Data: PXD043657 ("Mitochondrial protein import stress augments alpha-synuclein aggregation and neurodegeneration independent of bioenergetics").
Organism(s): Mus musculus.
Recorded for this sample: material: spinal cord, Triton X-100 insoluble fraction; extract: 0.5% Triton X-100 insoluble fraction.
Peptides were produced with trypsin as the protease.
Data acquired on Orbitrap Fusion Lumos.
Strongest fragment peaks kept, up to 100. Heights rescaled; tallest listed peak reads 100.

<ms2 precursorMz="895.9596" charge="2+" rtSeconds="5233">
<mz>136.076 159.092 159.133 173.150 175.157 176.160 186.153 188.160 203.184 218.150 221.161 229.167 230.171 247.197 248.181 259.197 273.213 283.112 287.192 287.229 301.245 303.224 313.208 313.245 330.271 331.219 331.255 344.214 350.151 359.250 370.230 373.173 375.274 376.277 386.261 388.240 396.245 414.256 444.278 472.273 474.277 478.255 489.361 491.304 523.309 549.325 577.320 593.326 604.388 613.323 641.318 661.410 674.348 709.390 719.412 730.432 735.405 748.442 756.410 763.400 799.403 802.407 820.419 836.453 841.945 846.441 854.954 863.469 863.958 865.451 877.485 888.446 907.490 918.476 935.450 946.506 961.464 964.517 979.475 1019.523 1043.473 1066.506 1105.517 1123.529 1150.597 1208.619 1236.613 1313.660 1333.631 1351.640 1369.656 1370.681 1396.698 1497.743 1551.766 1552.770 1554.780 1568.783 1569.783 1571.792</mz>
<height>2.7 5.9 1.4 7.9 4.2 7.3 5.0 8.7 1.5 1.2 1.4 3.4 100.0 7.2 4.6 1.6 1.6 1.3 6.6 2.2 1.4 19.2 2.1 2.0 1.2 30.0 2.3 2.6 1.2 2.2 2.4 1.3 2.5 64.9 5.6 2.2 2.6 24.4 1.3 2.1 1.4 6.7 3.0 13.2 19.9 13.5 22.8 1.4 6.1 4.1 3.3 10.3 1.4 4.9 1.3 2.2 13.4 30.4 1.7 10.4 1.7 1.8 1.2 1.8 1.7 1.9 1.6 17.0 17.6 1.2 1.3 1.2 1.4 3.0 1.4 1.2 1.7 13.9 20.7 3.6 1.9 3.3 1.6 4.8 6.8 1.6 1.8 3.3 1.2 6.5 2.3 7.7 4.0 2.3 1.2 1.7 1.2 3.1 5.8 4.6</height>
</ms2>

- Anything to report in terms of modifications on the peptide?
  Yes. Mods: a TMT 6/10/11-plex tag on the N-terminus, oxidation on M2 and a TMT 6/10/11-plex tag on K11.

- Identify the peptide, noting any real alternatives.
  [TMT6plex]-TM[Oxidation]YWTDSGLDK[TMT6plex]
Probability correct: 0.99
Close rivals: -

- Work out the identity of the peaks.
  136.076 immonium Y; 159.092 immonium W; 230.171 intact tag; 303.224 a1; 331.219 b1; 359.250 y1-NH3; 373.173 internal DSGL; 376.277 y1; 414.256 b2-CH4SO; 474.277 y2-NH3; 478.255 b2; 491.304 y2; 577.320 b3-CH4SO; 604.388 y3; 613.323 a3; 641.318 b3; 661.410 y4; 730.432 y5-H2O; 748.442 y5; 763.400 b4-CH4SO; 846.441 y6-NH3; 863.469 y6; 863.958 precursor-CH4SO^2+; 946.506 y7-H2O; 964.517 y7; 979.475 b6-CH4SO; 1043.473 b6; 1066.506 b7-CH4SO; 1123.529 b8-CH4SO; 1150.597 y8; 1236.613 b9-CH4SO; 1313.660 y9; 1351.640 b10-CH4SO; 1396.698 y10-CH4SO

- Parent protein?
  Nidogen-2 (Nid2, O88322), residues 1227 to 1237; it is shared, with other genes numbering 1.

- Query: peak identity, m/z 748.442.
  m/z 748.442 corresponds to y5, i.e. the last 5 residues (SGLDK), charge 1+.